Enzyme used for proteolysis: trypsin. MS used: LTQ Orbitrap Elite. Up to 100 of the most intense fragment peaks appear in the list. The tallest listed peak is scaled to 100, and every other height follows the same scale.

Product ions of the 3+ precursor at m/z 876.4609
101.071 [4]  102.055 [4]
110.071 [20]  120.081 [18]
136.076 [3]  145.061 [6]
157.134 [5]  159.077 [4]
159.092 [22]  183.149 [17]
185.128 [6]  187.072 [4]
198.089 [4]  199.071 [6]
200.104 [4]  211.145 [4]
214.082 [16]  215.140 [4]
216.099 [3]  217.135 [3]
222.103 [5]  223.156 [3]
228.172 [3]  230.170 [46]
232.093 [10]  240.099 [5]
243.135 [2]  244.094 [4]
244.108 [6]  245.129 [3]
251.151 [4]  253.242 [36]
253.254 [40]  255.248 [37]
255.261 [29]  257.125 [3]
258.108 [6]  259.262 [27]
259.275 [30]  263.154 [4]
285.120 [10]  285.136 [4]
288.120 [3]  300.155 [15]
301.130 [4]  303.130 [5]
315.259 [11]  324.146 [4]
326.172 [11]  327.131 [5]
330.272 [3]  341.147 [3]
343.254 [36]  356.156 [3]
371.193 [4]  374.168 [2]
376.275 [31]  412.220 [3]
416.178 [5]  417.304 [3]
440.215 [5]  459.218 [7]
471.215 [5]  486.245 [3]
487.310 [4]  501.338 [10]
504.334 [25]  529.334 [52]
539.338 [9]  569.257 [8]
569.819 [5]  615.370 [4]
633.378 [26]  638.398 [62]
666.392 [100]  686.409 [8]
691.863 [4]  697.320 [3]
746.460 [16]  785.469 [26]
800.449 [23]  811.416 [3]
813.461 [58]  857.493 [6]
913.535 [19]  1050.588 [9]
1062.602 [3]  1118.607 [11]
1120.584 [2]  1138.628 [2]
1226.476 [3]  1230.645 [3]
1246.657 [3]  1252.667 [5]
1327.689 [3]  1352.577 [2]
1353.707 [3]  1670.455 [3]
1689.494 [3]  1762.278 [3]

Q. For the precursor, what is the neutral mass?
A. Evaluating 3 × (m/z − 1.00728) gives 2626.361 Da.

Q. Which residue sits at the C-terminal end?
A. The residue is lysine (K).

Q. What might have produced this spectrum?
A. [TMT6plex]-LWHFPIDNEQGWELEQK[TMT6plex] (almost certain, 99%)

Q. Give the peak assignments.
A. immonium Q 101.071; immonium E 102.055; immonium H 110.071; immonium F 120.081; immonium W 159.092; internal PI-28 183.149; internal PI 211.145; internal EL-28 215.140; internal NE-28 216.099; internal FP-28 217.135; whole tag 230.170; internal EQ-18 240.099; internal EL 243.135; internal NE 244.094; internal GW 244.108; internal FP 245.129; internal EQ 258.108; internal HF 285.136; a1 315.259; internal WH 324.146; internal PID 326.172; b1 343.254; internal LEQ 371.193; y1 376.275; internal PIDN 440.215; internal WHF 471.215; y2-17 487.310; a2 501.338; y2 504.334; b2 529.334; internal PIDNE 569.257; b7^2+ 569.819; y3-18 615.370; y3 633.378; a3 638.398; b3 666.392; y4 746.460; a4 785.469; b4 813.461; y5-18 857.493; y7 1118.607; b7 1138.628; y8 1246.657; b8 1252.667

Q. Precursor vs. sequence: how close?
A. Theoretical m/z = 876.4601, thus error = +0.9 ppm.

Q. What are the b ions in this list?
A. b1, b2, b3, b4, b7 and b8.